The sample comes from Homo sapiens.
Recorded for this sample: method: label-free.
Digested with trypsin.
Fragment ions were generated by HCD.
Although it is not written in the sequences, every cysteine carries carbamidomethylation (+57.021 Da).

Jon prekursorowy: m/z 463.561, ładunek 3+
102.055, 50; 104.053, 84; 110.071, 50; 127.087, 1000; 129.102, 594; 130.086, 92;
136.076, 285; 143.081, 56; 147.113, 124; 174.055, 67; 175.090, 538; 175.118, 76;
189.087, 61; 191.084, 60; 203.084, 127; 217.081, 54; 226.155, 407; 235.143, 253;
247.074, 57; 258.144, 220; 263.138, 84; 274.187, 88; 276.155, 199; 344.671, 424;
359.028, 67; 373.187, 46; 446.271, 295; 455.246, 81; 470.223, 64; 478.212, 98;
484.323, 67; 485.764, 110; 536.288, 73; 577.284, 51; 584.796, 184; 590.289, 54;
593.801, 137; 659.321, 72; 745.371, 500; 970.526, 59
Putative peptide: AMDTPKPAVSDEK [99%]
Chemical formula: C58H97N15O22S
Monoisotopic mass: 1387.6653 Da
Intensity explained: 49%
Cleavages seen: 9 of 12
Protein's organism: Homo sapiens
Stretches of unproven order: P5-K6, P7-A8, S10-D11
Fragment ions: 147.113 -> y1, 276.155 -> y2, 478.212 -> y4, 577.284 -> y5, 745.371 -> y7, 373.187 -> y7^2, 970.526 -> y9, 485.764 -> y9^2, 536.288 -> y10^2, 593.801 -> y11^2, 659.321 -> y12^2, 203.084 -> b2, 129.102 -> y1-H2O, 130.086 -> y1-NH3, 258.144 -> y2-H2O, 584.796 -> y11-H2O^2, 175.090 -> a2, 470.223 -> PAVSD internal, 102.055 -> immonium E, 104.053 -> immonium M